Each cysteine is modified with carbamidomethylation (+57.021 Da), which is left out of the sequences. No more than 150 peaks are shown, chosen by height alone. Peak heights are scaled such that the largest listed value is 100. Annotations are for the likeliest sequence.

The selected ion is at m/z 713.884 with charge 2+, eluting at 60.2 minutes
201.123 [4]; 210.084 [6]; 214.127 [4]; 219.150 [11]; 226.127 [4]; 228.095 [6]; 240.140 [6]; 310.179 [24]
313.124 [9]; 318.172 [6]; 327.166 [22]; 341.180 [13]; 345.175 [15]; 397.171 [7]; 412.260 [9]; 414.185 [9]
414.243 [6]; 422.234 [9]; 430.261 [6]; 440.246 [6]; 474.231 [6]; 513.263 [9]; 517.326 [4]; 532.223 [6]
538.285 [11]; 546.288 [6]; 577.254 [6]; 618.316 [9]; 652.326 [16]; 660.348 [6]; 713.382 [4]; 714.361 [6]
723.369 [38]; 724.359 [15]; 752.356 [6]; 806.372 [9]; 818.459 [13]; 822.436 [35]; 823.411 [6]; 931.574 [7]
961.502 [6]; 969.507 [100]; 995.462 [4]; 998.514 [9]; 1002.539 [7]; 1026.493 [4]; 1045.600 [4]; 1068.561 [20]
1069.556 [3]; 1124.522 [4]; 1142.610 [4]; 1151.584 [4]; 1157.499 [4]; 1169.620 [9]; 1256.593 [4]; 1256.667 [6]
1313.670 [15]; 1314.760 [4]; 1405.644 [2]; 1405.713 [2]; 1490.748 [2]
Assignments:
310.179 y2 +YK
538.285 y4 +LD
652.326 y5 +N
723.369 y6 +A
822.436 y7 +V
969.507 y8 +F
1068.561 y9 +V
1169.620 y10 +T
1256.667 y11 +S
1313.670 y12 +G
341.180 b4-H2O
440.246 b5-H2O
201.123 int(TV)
345.175 int(GSTV)
1069.556 y9 iso1
Best match: IGSTVFVANLDYK - confident
Modified residues: none
Monoisotopic mass: 1425.7504 Da
Backbone bonds with an ion: 10 of 12
Measured neutral mass: 1425.753 Da

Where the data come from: The origin of the sample is Oncorhynchus mykiss. Conditions of this sample: material: posterior intestinal mucosa; treatment: mock exposure (sterile tryptic soya broth); time: 3 days post exposure; extract: FASP tryptic digest. The proteins had been digested by trypsin. The instrument in this experiment was TripleTOF 5600.